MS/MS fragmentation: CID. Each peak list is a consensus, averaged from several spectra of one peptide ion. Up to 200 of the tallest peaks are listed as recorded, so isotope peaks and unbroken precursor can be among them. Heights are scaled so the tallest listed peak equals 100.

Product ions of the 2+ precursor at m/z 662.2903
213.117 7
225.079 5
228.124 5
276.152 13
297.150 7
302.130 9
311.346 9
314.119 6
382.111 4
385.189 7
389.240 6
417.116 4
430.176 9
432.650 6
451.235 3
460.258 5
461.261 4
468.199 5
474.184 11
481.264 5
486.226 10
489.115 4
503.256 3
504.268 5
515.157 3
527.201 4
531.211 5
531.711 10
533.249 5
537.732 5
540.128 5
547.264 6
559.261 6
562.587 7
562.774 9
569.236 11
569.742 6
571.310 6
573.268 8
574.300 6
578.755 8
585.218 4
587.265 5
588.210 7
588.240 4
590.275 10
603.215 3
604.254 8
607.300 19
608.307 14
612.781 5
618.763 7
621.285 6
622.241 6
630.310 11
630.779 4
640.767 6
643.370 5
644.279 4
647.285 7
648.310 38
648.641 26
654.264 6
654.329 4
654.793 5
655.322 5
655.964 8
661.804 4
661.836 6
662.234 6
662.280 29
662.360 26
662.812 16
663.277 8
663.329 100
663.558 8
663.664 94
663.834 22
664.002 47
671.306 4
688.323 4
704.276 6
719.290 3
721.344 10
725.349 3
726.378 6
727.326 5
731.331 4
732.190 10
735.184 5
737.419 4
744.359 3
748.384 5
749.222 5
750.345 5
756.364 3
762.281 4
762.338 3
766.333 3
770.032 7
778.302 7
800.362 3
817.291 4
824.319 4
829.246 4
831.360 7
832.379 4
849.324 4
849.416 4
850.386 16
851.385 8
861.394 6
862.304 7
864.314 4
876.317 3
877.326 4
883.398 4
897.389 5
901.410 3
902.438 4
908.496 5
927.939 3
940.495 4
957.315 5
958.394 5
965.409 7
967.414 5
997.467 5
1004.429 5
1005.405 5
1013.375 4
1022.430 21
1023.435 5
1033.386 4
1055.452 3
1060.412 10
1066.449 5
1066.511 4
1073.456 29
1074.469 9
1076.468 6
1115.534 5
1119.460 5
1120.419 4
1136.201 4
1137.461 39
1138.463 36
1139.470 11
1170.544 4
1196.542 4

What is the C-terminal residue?
That is lysine (K).

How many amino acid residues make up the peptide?
Its length is 12 residues.

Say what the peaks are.
276.15 is y2 +EK; 389.24 is y3 +L; 607.30 is y5 +M[Oxidation]A; 721.34 is y6 +N; 850.39 is y7 +E; 965.41 is y8 +D; 1022.43 is y9 +G; 1137.46 is y10 +D; 569.24 is y10++; 618.76 is y11++ +V; 302.13 is b3 +SVD; 474.18 is b5 +GD; 603.22 is b6 +E; 590.28 is y5-NH3; 832.38 is y7-H2O; 901.41 is y8-CH4SO; 1004.43 is y9-H2O; 1005.41 is y9-NH3; 1073.46 is y10-CH4SO; 1119.46 is y10-H2O; 1120.42 is y10-NH3; 585.22 is b6-H2O; 662.28 is parent++; 417.12 is internal DGDE; 569.74 is y10++ isotope; 608.31 is y5 isotope; 851.39 is y7 isotope; 1023.44 is y9 isotope; 1074.47 is y10-CH4SO isotope; 1138.46 is y10 isotope; 1139.47 is y10 2nd isotope

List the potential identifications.
1) SVDGDENM[Oxidation]ALEK | 99%

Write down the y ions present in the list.
y2, y3, y5, y6, y7, y8, y9, y10 and y11.

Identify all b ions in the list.
b3, b5 and b6.

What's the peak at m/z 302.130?
The identity of the m/z 302.130 peak is b3: the first 3 residues (SVD), charge 1+.